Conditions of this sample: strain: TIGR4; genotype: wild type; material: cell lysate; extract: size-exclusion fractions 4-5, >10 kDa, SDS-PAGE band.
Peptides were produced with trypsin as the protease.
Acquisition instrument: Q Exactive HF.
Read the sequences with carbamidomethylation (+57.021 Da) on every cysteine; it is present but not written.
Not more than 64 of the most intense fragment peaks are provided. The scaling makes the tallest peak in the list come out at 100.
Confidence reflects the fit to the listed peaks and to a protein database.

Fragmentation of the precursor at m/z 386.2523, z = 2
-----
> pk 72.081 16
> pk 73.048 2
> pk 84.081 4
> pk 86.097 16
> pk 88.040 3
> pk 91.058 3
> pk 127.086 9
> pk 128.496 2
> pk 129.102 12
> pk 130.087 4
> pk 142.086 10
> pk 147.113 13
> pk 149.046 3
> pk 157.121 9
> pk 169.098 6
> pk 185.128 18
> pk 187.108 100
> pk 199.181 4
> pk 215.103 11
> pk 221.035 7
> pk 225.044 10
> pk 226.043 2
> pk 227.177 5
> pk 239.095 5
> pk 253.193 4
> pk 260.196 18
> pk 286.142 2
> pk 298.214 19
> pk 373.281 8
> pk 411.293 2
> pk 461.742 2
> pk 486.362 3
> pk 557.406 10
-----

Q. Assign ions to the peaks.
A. 147.113 y1 | 260.196 y2 | 373.281 y3 | 486.362 y4 | 557.406 y5 | 215.103 b2 | 286.142 b3 | 129.102 y1-H2O | 130.087 y1-NH3 | 88.040 a1 | 187.108 a2 | 185.128 internal-AL | 199.181 internal-LL-CO | 227.177 internal-LL | 298.214 internal-ALL | 72.081 Imm-V | 84.081 Imm-K-NH3 | 86.097 Imm-L/I

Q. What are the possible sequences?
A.
1. DVALLLK [high, 98%]

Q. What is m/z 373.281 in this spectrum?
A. m/z 373.281: y3, the last 3 residues (LLK), charge 1+.

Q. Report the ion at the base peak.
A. The peak at m/z 187.108 is the ion a2, which here means the first 2 residues (DV), charge 1+, minus CO.

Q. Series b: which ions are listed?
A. b2 and b3.

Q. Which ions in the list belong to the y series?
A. y1, y2, y3, y4 and y5.